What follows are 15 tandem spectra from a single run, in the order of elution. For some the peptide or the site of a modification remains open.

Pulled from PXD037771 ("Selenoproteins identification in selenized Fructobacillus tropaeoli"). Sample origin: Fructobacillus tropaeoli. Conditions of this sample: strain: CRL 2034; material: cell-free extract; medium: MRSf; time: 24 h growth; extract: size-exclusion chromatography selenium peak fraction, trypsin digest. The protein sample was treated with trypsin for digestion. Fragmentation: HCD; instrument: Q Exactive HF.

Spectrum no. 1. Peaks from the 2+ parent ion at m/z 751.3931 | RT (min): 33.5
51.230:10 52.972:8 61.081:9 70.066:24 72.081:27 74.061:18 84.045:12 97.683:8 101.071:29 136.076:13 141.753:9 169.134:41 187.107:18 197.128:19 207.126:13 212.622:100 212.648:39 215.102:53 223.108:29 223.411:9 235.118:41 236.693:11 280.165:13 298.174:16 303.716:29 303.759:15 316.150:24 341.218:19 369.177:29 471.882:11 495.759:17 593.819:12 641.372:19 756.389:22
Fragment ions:
- 341.22: y_3
- 641.37: y_6
- 495.76: y_9++
- 593.82: y_11++
- 215.10: b_2
- 316.15: b_3
- 187.11: a_2
- 280.17: int. VTP-H2O
- 298.17: int. VTP
- 70.07: imm. P
- 72.08: imm. V
- 74.06: imm. T
ID: DVTPVPHN[Deamidated]GSRPPK
Estimated probability: 0.80
Close rivals: something unlisted (0.20)

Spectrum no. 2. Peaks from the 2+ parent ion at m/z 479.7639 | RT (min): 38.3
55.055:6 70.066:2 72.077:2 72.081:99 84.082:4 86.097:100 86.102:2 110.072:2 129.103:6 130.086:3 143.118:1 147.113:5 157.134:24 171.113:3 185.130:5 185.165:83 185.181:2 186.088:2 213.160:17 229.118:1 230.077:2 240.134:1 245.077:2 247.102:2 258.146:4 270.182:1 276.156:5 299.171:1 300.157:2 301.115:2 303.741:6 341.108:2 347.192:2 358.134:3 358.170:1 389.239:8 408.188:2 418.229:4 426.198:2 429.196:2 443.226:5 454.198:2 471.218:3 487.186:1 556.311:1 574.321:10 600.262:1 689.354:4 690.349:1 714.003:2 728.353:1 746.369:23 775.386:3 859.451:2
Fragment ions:
- 147.11: y_1
- 276.16: y_2
- 389.24: y_3
- 574.32: y_5
- 689.35: y_6
- 746.37: y_7
- 859.45: y_8
- 213.16: b_2
- 270.18: b_3
- 129.10: y_1-H2O
- 130.09: y_1-NH3
- 258.15: y_2-H2O
- 556.31: y_5-H2O
- 728.35: y_7-H2O
- 185.17: a_2
- 143.12: int. LG-CO
- 171.11: int. LG
- 186.09: int. GQ
- 230.08: int. GN[Deamidated]G
- 299.17: int. GQL
- 301.12: int. N[Deamidated]GQ
- 358.13: int. GN[Deamidated]GQ
- 72.08: imm. V
- 84.08: imm. K-NH3
- 86.10: imm. L/I
ID: VLGN[Deamidated]GQLEK
Estimated probability: 0.99

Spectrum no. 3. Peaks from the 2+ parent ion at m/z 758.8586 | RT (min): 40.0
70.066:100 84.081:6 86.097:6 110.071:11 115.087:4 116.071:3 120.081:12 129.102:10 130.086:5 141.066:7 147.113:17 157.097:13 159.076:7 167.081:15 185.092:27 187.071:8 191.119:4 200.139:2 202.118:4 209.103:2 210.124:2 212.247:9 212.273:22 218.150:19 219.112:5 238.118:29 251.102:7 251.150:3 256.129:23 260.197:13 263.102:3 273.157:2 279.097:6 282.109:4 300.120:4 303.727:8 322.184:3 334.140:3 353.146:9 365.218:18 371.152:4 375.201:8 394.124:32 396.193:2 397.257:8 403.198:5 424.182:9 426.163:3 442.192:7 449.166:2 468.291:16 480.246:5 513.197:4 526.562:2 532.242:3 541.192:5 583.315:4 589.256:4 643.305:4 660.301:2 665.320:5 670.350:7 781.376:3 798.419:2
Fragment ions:
- 147.11: y_1
- 260.20: y_2
- 397.26: y_3
- 468.29: y_4
- 583.32: y_5
- 670.35: y_6
- 798.42: y_7
- 665.32: y_12++
- 187.07: b_2
- 371.15: b_4
- 442.19: b_5
- 589.26: b_6
- 129.10: y_1-H2O
- 130.09: y_1-NH3
- 781.38: y_7-NH3
- 353.15: b_4-H2O
- 424.18: b_5-H2O
- 159.08: a_2
- 256.13: a_3
- 157.10: int. PS-CO
- 167.08: int. PS-H2O
- 185.09: int. PS
- 191.12: int. AF-CO
- 209.10: int. AH
- 219.11: int. AF
- 251.15: int. HL
- 282.11: int. DPS-H2O
- 300.12: int. DPS
- 322.18: int. AHL
- 403.20: int. PSAF
- 532.24: int. PSAFE
- 660.30: int. PSAFEQ
- 70.07: imm. P
- 84.08: imm. K-NH3
- 86.10: imm. L/I
- 110.07: imm. H
- 120.08: imm. F
ID: ADPSAFEQSDAHLK isolated at M+1
Estimated probability: 0.99

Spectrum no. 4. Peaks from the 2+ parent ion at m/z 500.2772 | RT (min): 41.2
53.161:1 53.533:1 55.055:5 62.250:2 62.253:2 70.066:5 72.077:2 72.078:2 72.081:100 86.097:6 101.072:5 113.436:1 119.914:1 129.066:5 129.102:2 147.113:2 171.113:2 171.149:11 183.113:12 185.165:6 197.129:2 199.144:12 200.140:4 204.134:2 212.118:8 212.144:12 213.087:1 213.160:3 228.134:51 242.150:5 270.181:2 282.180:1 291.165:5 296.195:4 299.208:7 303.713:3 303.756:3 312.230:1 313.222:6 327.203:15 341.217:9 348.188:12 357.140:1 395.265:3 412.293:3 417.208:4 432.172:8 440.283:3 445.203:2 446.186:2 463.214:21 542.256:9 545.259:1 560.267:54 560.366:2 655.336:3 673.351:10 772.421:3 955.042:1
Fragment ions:
- 147.11: y_1
- 204.13: y_2
- 291.17: y_3
- 348.19: y_4
- 463.21: y_5
- 560.27: y_6
- 673.35: y_7
- 772.42: y_8
- 129.07: b_2
- 228.13: b_3
- 327.20: b_4
- 440.28: b_5
- 129.10: y_1-H2O
- 445.20: y_5-H2O
- 446.19: y_5-NH3
- 542.26: y_6-H2O
- 655.34: y_7-H2O
- 101.07: a_2
- 200.14: a_3
- 299.21: a_4
- 412.29: a_5
- 171.11: int. AV
- 171.15: int. VV-CO
- 185.17: int. VL-CO
- 199.14: int. VV
- 213.09: int. PN[Deamidated]
- 213.16: int. VL
- 270.18: int. AVV
- 312.23: int. VVL
- 357.14: int. PN[Deamidated]GS
- 70.07: imm. P
- 72.08: imm. V
- 86.10: imm. L/I
ID: GAVVLPN[Deamidated]GSGK
Estimated probability: 0.99

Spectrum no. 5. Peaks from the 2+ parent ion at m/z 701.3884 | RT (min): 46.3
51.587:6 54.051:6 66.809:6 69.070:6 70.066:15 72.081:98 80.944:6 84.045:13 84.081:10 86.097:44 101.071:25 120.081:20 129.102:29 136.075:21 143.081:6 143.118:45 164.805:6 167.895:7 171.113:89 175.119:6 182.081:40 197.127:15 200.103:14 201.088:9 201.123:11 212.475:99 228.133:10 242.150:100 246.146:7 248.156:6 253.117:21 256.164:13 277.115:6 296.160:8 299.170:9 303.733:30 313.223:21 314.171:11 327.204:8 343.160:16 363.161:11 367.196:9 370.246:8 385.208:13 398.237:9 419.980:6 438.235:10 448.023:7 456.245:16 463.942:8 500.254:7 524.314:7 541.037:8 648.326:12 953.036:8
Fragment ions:
- 182.08: y_1
- 253.12: y_2
- 648.33: y_6
- 171.11: b_2
- 242.15: b_3
- 398.24: b_5
- 143.12: a_2
- 370.25: a_5
- 143.08: int. AA
- 197.13: int. PV
- 200.10: int. AQ
- 228.13: int. AVG
- 256.16: int. VGV
- 299.17: int. VAQ
- 327.20: int. AVGV
- 385.21: int. VGVE
- 70.07: imm. P
- 72.08: imm. V
- 84.05: imm. E-H2O
- 84.08: imm. K-NH3
- 101.07: imm. Q
- 136.08: imm. Y
ID: VAAVGVEKPVAQAY
Estimated probability: 0.50
Close rivals: something unlisted (0.50)

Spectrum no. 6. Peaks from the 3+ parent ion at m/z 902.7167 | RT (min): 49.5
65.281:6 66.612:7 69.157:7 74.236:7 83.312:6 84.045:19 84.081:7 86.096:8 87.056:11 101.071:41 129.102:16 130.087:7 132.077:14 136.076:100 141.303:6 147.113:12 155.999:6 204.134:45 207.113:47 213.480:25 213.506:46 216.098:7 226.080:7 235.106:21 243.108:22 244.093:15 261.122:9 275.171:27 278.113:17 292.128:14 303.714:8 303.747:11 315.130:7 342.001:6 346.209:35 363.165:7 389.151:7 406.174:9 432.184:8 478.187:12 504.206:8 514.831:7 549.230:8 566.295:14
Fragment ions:
- 147.11: y_1
- 204.13: y_2
- 275.17: y_3
- 346.21: y_4
- 566.30: y_6
- 235.11: b_2
- 363.17: b_3
- 549.23: b_5
- 129.10: y_1-H2O
- 130.09: y_1-NH3
- 207.11: a_2
- 216.10: int. NT
- 243.11: int. NQ
- 244.09: int. QD
- 278.11: int. YN
- 292.13: int. YQ
- 315.13: int. QDA
- 406.17: int. YNQ
- 84.05: imm. Q-NH3
- 84.08: imm. K-NH3
- 87.06: imm. N
- 101.07: imm. Q
- 136.08: imm. Y
ID: AYQDAYNTAYNQATDGYNDGYAAGK isolated at M+1
Estimated probability: 0.65
Close rivals: AYQDAYNTAYN[Deamidated]QATDGYNDGYAAGK (0.10); AYQDAYN[Deamidated]TAYNQATDGYNDGYAAGK (0.05); AYQDAYNTAYNQATDGYN[Deamidated]DGYAAGK (0.05); something unlisted (0.15)
Deamidation and a 13C precursor both add about 1 Da.

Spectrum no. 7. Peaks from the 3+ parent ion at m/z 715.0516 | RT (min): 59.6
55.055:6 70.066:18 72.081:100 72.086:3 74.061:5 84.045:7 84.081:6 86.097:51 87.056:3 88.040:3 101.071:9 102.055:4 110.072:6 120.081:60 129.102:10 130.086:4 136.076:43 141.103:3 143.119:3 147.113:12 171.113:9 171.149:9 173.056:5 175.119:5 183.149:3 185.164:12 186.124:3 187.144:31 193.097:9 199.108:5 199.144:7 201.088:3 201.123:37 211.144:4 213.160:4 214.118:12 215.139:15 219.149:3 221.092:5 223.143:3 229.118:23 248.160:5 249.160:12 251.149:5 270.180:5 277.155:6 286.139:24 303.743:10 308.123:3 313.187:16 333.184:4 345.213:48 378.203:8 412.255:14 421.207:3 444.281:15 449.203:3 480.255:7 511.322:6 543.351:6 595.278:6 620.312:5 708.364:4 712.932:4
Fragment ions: no assignments
ID: not identified

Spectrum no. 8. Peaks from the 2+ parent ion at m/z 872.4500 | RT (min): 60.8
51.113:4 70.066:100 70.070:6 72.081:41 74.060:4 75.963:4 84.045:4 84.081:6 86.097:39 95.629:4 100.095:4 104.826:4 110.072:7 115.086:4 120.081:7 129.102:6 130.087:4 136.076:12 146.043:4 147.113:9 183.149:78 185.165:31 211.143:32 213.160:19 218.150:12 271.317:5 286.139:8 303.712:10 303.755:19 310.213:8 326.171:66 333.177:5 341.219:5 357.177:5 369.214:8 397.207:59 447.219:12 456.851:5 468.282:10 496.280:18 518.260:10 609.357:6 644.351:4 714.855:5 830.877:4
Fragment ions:
- 147.11: y_1
- 218.15: y_2
- 333.18: y_3
- 447.22: y_4
- 518.26: y_5
- 213.16: b_2
- 310.21: b_3
- 609.36: b_6
- 129.10: y_1-H2O
- 130.09: y_1-NH3
- 185.17: a_2
- 183.15: int. LP-CO
- 211.14: int. LP
- 286.14: int. DAV
- 326.17: int. PID
- 357.18: int. DAVA
- 397.21: int. PIDA
- 496.28: int. PIDAV
- 70.07: imm. P
- 72.08: imm. V
- 84.08: imm. K-NH3
- 86.10: imm. L/I
- 120.08: imm. F
ID: VLPIDAVAADNFANDAK
Estimated probability: 0.90

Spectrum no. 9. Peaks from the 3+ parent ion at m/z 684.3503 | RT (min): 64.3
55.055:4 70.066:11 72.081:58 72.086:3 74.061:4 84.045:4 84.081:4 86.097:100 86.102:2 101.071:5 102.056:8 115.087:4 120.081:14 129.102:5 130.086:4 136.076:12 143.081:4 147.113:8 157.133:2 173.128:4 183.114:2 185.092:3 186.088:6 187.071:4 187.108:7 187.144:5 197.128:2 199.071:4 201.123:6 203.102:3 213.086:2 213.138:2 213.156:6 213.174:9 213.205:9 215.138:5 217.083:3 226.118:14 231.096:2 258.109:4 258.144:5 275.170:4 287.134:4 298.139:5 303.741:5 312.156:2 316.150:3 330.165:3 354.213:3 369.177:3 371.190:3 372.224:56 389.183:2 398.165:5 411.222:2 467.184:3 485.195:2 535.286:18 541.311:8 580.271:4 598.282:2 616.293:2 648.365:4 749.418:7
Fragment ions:
- 147.11: y_1
- 74.06: y_1++
- 275.17: y_2
- 372.22: y_3
- 535.29: y_4
- 648.37: y_5
- 749.42: y_6
- 231.10: b_2
- 616.29: b_6
- 129.10: y_1-H2O
- 130.09: y_1-NH3
- 258.14: y_2-NH3
- 354.21: y_3-H2O
- 213.09: b_2-H2O
- 398.17: b_4-H2O
- 485.20: b_5-H2O
- 598.28: b_6-H2O
- 102.06: a_1
- 203.10: a_2
- 115.09: int. AA-CO
- 143.08: int. AA
- 173.13: int. SL-CO
- 183.11: int. SL-H2O
- 186.09: int. GQ
- 187.07: int. AD
- 187.14: int. TL-CO
- 197.13: int. TL-H2O
- 199.07: int. SE-H2O
- 201.12: int. SL
- 215.14: int. TL
- 217.08: int. SE
- 226.12: int. PQ
- 258.11: int. AAD
- 287.13: int. TGQ
- 298.14: int. DVT-H2O
- 312.16: int. LSE-H2O
- 316.15: int. DVT
- 330.17: int. LSE
- 371.19: int. LAAD
- 389.18: int. YPQ
- 70.07: imm. P
- 72.08: imm. V
- 84.05: imm. E-H2O
- 84.08: imm. K-NH3
- 86.10: imm. L/I
- 101.07: imm. Q
- 136.08: imm. Y
ID: ETGQSLSELAADVTLYPQK isolated at M+1
Estimated probability: 0.90

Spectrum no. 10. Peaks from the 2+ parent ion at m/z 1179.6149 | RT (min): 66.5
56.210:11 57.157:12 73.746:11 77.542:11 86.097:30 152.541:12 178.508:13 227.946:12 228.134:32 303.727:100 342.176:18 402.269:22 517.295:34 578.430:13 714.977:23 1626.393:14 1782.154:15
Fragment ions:
- 402.27: y_4
- 517.30: y_5
- 228.13: b_2
- 342.18: b_3
- 86.10: imm. L/I
ID: LNNFDNGTEVTPALLIEN[Deamidated]GVVK
Estimated probability: 0.60
Close rivals: something unlisted (0.40)

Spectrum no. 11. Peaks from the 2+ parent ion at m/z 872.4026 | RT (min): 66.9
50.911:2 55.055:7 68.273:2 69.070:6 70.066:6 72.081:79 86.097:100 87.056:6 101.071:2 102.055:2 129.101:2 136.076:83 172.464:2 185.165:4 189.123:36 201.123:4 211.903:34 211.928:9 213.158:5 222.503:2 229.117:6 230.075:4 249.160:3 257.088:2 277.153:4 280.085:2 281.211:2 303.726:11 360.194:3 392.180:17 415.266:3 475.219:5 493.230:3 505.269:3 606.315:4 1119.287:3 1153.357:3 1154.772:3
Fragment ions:
- 189.12: y_2
- 229.12: b_2
- 392.18: b_3
- 505.27: b_4
- 606.32: b_5
- 201.12: a_2
- 185.17: int. IV-CO
- 213.16: int. IV
- 230.08: int. DN
- 249.16: int. YL-CO
- 277.15: int. YL
- 493.23: int. DYLT
- 72.08: imm. V
- 86.10: imm. L/I
- 87.06: imm. N
- 102.06: imm. E
- 136.08: imm. Y
ID: IDYLTADEEDNYIVA
Estimated probability: 0.70
Close rivals: something unlisted (0.30)

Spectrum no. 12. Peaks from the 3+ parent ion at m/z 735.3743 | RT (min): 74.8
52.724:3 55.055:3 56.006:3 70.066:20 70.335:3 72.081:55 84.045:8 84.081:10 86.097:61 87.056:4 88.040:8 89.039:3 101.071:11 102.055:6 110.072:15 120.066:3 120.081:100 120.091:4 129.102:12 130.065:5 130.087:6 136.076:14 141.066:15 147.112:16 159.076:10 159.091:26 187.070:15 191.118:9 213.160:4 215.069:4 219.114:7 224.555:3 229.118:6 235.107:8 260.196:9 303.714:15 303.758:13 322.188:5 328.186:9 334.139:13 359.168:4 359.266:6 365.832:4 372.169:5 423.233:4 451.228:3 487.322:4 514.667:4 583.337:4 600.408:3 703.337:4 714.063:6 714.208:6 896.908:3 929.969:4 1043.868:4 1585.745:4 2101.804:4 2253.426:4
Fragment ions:
- 147.11: y_1
- 260.20: y_2
- 359.27: y_3
- 487.32: y_4
- 600.41: y_5
- 187.07: b_2
- 334.14: b_3
- 129.10: y_1-H2O
- 130.09: y_1-NH3
- 159.08: a_2
- 191.12: int. FA-CO
- 213.16: int. VL
- 219.11: int. FA
- 322.19: int. LAH
- 451.23: int. ELAH
- 72.08: imm. V
- 84.05: imm. E-H2O
- 84.08: imm. K-NH3
- 86.10: imm. L/I
- 88.04: imm. D
- 101.07: imm. Q
- 102.06: imm. E
- 110.07: imm. H
- 120.08: imm. F
- 136.08: imm. Y
- 159.09: imm. W
ID: ADFAELAHYVN[Deamidated]WDALQVLK
Estimated probability: 0.75
Close rivals: ADFAELAHYVNWDALQVLK isolated at M+1 (0.10); something unlisted (0.15)
Deamidation and a 13C precursor both add about 1 Da.

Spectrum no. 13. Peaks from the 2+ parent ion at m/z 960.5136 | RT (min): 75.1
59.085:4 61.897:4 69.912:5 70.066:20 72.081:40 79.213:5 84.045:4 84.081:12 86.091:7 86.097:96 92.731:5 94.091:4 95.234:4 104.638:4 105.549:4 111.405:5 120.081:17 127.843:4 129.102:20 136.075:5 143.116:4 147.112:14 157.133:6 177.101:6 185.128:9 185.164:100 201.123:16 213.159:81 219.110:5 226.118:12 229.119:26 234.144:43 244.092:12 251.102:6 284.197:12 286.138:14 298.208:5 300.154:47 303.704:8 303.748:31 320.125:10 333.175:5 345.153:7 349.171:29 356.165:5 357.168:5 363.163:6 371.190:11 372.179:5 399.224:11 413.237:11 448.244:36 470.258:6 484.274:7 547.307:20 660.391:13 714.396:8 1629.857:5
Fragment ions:
- 147.11: y_1
- 234.14: y_2
- 349.17: y_3
- 448.24: y_4
- 547.31: y_5
- 660.39: y_6
- 213.16: b_2
- 284.20: b_3
- 399.22: b_4
- 129.10: y_1-H2O
- 185.16: a_2
- 244.09: int. ADG
- 286.14: int. VAD
- 300.15: int. GLE
- 320.13: int. DGF
- 372.18: int. LEE
- 72.08: imm. V
- 84.05: imm. E-H2O
- 84.08: imm. K-NH3
- 86.10: imm. L/I
- 120.08: imm. F
ID: LVADGFDGLEEILVVDSK isolated at M+1
Estimated probability: 0.90

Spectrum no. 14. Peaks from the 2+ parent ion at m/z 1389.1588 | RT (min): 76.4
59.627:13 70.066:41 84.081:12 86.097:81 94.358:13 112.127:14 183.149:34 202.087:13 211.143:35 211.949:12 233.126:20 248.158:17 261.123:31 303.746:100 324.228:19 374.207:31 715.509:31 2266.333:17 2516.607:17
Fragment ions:
- 248.16: y_2
- 261.12: b_2
- 374.21: b_3
- 233.13: a_2
- 183.15: int. PI-CO
- 211.14: int. PI
- 324.23: int. PII
- 70.07: imm. P
- 84.08: imm. K-NH3
- 86.10: imm. L/I
ID: YPIISIEDPIDENNWDDWAEITK isolated at M+1
Estimated probability: 0.60
Close rivals: something unlisted (0.40)

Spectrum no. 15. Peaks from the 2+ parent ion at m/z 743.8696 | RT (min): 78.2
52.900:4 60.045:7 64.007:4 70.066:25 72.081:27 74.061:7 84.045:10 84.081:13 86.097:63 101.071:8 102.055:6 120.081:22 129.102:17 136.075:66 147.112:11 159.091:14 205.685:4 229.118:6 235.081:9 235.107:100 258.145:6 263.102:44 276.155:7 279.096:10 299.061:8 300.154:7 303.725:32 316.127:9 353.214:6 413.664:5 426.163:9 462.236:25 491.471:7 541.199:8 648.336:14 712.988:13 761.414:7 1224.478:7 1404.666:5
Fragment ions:
- 147.11: y_1
- 276.16: y_2
- 462.24: y_3
- 648.34: y_5
- 761.41: y_6
- 263.10: b_2
- 426.16: b_3
- 541.20: b_4
- 129.10: y_1-H2O
- 258.15: y_2-H2O
- 235.11: a_2
- 229.12: int. DL
- 279.10: int. YD
- 300.15: int. DLA
- 316.13: int. WE
- 60.05: imm. S
- 72.08: imm. V
- 84.05: imm. E-H2O
- 84.08: imm. K-NH3
- 86.10: imm. L/I
- 102.06: imm. E
- 120.08: imm. F
- 136.08: imm. Y
- 159.09: imm. W
ID: DFYDLALSVWEK isolated at M+1
Estimated probability: 0.99